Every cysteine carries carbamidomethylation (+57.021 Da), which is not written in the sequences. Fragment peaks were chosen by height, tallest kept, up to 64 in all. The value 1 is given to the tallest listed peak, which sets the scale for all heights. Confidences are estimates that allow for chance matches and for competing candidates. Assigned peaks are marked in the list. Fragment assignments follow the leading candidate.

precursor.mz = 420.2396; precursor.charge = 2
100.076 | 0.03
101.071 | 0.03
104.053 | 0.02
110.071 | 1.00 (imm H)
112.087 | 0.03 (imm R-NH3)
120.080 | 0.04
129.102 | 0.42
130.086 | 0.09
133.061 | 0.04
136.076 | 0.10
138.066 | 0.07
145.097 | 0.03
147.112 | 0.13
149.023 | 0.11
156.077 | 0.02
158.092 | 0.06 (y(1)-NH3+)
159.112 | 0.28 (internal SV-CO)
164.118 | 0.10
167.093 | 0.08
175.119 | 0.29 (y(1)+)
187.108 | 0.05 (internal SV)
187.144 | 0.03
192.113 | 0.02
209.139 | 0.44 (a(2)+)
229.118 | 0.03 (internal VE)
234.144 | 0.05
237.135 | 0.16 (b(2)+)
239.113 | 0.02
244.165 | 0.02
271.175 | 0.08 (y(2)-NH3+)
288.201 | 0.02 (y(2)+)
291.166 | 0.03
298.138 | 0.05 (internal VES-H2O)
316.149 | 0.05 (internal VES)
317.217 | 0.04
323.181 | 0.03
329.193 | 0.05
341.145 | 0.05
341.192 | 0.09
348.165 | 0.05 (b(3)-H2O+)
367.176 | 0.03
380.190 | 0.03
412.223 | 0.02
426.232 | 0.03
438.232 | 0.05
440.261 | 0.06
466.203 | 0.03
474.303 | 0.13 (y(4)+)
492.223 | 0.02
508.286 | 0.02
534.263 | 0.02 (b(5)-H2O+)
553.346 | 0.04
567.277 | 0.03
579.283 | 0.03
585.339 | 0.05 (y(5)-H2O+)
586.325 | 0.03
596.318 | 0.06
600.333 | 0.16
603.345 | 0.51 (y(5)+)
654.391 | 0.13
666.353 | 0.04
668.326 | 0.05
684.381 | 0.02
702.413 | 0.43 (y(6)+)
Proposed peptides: {"HVESVIR": "near certain, 99%"}
PTMs: none | Calculated mass: 838.4661 Da | Share of listed intensity explained: 58% | Bond coverage: 5 of 6 | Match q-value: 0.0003 | Source protein: Tex family protein (PV946_15645, A0AAP3YG77) | Residues: 21-27 | Species: Bacillus amyloliquefaciens | Measured neutral mass: 838.465 Da | Order not fixed by the main ion series: S4-V5

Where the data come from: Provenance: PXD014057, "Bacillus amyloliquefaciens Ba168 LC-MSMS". The biological source of the sample is Bacillus amyloliquefaciens. Experimental condition: strain: Ba168 (CGMCC 6462); material: culture supernatant proteins; medium: inorganic nitrogen medium (glucose, ammonium sulfate); time: 72 h; extract: ammonium sulfate precipitate, tryptic digest. Enzyme used for proteolysis: trypsin. The instrument was Q Exactive.